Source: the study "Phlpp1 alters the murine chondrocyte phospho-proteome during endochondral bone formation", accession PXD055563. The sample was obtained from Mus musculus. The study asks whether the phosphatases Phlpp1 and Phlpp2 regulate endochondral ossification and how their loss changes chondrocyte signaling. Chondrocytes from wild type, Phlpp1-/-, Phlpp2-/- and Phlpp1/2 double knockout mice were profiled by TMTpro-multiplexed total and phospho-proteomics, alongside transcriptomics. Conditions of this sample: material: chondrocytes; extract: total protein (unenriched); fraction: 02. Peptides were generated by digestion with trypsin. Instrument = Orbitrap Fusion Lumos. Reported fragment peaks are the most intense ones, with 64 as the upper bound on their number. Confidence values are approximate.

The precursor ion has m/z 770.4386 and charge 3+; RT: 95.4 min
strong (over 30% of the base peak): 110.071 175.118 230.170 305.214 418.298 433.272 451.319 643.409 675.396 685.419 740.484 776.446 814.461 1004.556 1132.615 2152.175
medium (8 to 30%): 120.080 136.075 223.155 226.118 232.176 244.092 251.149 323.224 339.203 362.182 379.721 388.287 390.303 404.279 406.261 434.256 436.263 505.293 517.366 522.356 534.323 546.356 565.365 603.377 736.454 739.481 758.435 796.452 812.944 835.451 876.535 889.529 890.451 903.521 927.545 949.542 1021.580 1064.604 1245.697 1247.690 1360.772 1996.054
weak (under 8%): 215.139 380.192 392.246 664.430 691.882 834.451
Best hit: (+304.21)-QLETIDQLHLEYAK(+304.21)
Estimated confidence: 0.99
Mods: a TMTpro tag on the N-terminus and a TMTpro tag on K14; Monoisotopic mass: 2308.2924 Da; Bond coverage: 13 of 13; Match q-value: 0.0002; Source protein: Alpha-actinin-4 (Actn4, P57780); Protein positions: 523-536; Taxon: Mus musculus; Neutral mass: 2308.294 Da
What each peak is: 110.07 is immonium H, 136.08 is immonium Y, 215.14 is TI internal, 223.16 is LH-CO internal, 244.09 is DQ internal, 251.15 is LH internal, 305.21 is tag ion, 362.18 is HLE-H2O internal, 380.19 is HLE internal, 433.27 is b1+, 451.32 is y1+, 522.36 is y2+, 546.36 is b2+, 675.40 is b3+, 685.42 is y3+, 691.88 is b9++, 758.44 is b4-H2O+, 776.45 is b4+, 796.45 is y4-H2O+, 812.94 is b11++, 814.46 is y4+, 889.53 is b5+, 927.55 is y5+, 1004.56 is b6+, 1064.60 is y6+, 1132.62 is b7+, 1245.70 is b8+